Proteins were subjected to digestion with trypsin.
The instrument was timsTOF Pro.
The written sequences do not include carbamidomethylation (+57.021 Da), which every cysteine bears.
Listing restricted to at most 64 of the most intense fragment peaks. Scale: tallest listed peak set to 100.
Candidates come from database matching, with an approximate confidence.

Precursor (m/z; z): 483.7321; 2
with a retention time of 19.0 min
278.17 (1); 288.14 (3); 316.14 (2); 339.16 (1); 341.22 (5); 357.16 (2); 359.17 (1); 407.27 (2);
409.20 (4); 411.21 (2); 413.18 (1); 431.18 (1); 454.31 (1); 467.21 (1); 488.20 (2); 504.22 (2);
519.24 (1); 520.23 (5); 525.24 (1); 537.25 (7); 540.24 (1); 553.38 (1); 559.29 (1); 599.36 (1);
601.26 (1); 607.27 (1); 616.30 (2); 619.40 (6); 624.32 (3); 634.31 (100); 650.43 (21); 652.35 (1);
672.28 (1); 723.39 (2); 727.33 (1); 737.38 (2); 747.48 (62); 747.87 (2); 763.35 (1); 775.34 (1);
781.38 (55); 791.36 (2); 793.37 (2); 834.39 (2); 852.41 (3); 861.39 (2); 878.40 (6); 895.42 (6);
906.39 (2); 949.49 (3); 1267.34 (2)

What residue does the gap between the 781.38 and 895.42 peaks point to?
Observed difference: 114.04. Matching residue: asparagine (N). Residue mass: 114.04.

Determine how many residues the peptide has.
The peptide has 8 residues.

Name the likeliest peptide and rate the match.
{"ANFPQMMK": "99%"}

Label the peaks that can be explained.
internal PQM (357.16), internal NFP (359.17), y3 (409.20), b4-NH3 (413.18), internal PQMM (488.20), y4-H2O (519.24), y4-NH3 (520.23), y4 (537.25), y5 (634.31), b6-NH3 (672.28), y6 (781.38), y7-NH3 (878.40), y7 (895.42)

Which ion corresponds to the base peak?
m/z 634.31 represents y5, namely the last 5 residues (PQMMK), charge 1+.

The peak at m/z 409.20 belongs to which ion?
m/z 409.20 is y3: the last 3 residues (MMK), charge 1+.